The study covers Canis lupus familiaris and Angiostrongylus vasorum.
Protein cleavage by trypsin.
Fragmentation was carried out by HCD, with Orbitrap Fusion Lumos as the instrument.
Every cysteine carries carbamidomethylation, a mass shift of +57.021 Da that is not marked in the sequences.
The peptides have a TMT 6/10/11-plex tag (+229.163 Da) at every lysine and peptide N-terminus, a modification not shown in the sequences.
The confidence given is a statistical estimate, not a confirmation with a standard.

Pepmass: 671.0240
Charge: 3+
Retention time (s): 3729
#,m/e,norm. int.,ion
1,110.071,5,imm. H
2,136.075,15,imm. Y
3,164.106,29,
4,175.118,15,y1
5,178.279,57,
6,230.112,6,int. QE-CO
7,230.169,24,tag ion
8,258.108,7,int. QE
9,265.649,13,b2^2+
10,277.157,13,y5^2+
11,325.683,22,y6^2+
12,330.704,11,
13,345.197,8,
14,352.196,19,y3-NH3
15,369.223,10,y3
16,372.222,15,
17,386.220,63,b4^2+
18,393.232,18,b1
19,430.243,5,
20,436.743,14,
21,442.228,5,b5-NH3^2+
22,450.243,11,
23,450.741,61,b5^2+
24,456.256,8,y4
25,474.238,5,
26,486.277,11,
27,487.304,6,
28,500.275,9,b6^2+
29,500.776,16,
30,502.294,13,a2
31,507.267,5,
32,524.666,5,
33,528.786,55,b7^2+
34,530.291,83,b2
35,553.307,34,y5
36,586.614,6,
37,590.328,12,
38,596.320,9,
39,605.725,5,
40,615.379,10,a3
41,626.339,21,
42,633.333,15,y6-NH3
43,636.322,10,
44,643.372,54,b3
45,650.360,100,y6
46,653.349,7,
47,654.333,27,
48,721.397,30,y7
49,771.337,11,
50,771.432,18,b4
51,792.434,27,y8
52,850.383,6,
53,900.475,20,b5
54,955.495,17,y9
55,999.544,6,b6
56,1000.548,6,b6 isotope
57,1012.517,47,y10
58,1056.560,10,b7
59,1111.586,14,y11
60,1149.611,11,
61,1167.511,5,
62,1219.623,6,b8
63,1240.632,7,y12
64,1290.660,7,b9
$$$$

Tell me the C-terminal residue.
Arginine (R)

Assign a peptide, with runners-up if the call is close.
YHIQEVGYAAPPSPPR 0.99

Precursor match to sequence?
m/z (calc) = 671.0248; error = -1.2 ppm.

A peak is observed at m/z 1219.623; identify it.
For m/z 1219.623, the assignment is b8: the first 8 residues (YHIQEVGY), charge 1+.

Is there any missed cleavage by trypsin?
Zero.

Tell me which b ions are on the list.
b1, b2, b3, b4, b5, b6, b7, b8 and b9.